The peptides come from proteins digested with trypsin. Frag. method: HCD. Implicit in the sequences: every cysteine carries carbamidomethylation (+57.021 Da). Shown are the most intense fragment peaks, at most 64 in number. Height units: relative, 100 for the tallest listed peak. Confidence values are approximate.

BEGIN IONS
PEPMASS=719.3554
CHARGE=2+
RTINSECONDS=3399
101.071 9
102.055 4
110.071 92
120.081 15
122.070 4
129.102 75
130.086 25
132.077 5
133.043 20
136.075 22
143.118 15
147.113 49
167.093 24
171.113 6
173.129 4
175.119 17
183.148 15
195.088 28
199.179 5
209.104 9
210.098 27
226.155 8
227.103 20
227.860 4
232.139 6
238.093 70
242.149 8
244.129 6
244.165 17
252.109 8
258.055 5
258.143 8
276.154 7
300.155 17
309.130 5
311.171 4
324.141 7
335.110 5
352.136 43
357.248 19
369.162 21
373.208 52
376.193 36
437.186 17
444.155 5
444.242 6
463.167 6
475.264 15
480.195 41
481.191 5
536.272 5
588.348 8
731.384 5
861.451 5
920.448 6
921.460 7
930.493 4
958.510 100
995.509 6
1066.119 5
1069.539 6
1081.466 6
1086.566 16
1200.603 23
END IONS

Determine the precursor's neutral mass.
Neutral mass = 2 × (m/z − 1.00728) = 1436.696 Da.

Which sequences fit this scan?
* (carb)-GHNQPCLLVGSGR (confidence 99%)

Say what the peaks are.
imm Q 101.071, imm H 110.071, imm C(cam) 133.043, y1+ 175.119, a2+ 210.098, y2+ 232.139, b2+ 238.093, internal VGS 244.129, internal HN 252.109, a3+ 324.141, b3-NH3+ 335.110, b3+ 352.136, y4+ 376.193, b4-NH3+ 463.167, y5+ 475.264, b4+ 480.195, y6+ 588.348, y8+ 861.451, y9+ 958.510, y10-NH3+ 1069.539, y10+ 1086.566, y11+ 1200.603

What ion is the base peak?
What appears at m/z 958.510 is y9+, namely the last 9 residues (PCLLVGSGR), charge 1+.

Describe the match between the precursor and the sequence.
Calculated m/z 719.3544 implies an error of +1.4 ppm.

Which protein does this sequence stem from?
Multifunctional protein CAD (CAD, P27708), residues 275 to 287.

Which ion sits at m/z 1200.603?
For m/z 1200.603, the assignment is y11+: the last 11 residues (NQPCLLVGSGR), charge 1+.